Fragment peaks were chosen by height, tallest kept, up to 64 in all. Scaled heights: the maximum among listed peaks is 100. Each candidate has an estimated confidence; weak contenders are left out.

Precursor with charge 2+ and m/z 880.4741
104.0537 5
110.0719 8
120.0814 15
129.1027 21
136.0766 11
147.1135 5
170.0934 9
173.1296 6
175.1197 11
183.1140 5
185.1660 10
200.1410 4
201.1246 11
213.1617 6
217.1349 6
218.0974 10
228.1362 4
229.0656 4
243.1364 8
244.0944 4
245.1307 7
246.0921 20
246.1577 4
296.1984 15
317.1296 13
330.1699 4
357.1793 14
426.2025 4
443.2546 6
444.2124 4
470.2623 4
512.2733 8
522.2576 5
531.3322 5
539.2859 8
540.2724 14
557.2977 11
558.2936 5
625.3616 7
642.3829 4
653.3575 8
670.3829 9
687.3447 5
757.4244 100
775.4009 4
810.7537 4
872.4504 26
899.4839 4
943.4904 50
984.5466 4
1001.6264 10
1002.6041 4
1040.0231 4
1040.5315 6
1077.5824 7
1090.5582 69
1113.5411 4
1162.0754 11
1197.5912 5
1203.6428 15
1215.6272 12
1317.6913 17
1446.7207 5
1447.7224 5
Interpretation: LSLENLFADPETALAR
Est. probability: 99%
Molecular formula: C78H126N20O26
Precursor error: +10.5 ppm
Intensity explained: 66%
Backbone bonds with an ion: 11 of 15
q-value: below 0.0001
Measured neutral mass: 1758.934 Da
Residues whose order the peaks leave open: L1-S2, P10-E11, T12-L14
Fragment matches:
104.0537 5 ?
110.0719 8 ?
120.0814 15 imm. F
129.1027 21 ?
136.0766 11 ?
147.1135 5 ?
170.0934 9 ?
173.1296 6 a2
175.1197 11 y1
183.1140 5 b2-H2O
185.1660 10 ?
200.1410 4 internal NL-CO
201.1246 11 b2
213.1617 6 ?
217.1349 6 ?
218.0974 10 ?
228.1362 4 internal NL
229.0656 4 ?
243.1364 8 internal LE
244.0944 4 internal EN
245.1307 7 ?
246.0921 20 ?
246.1577 4 y2
296.1984 15 b3-H2O
317.1296 13 ?
330.1699 4 internal SLE
357.1793 14 internal LEN
426.2025 4 ?
443.2546 6 b4
444.2124 4 internal SLEN
470.2623 4 internal LENL
512.2733 8 internal PETAL
522.2576 5 ?
531.3322 5 y5
539.2859 8 b5-H2O
540.2724 14 b5-NH3
557.2977 11 b5
558.2936 5 ?
625.3616 7 ?
642.3829 4 a6
653.3575 8 b6-NH3
670.3829 9 b6
687.3447 5 ?
757.4244 100 y7
775.4009 4 ?
810.7537 4 ?
872.4504 26 y8
899.4839 4 ?
943.4904 50 y9
984.5466 4 ?
1001.6264 10 ?
1002.6041 4 ?
1040.0231 4 ?
1040.5315 6 ?
1077.5824 7 ?
1090.5582 69 y10
1113.5411 4 ?
1162.0754 11 ?
1197.5912 5 ?
1203.6428 15 y11
1215.6272 12 ?
1317.6913 17 y12
1446.7207 5 y13
1447.7224 5 y13 iso1

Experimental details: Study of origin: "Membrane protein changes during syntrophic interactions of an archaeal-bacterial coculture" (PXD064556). Species in the dataset: Nitratidesulfovibrio vulgaris str. Hildenborough and Methanococcus maripaludis S2. Sample conditions: material: whole cells; medium: CCMA medium, anaerobic, 37 °C; time: stationary phase. Digestion protease: trypsin. MS/MS on Orbitrap Exploris 480, fragmentation by HCD.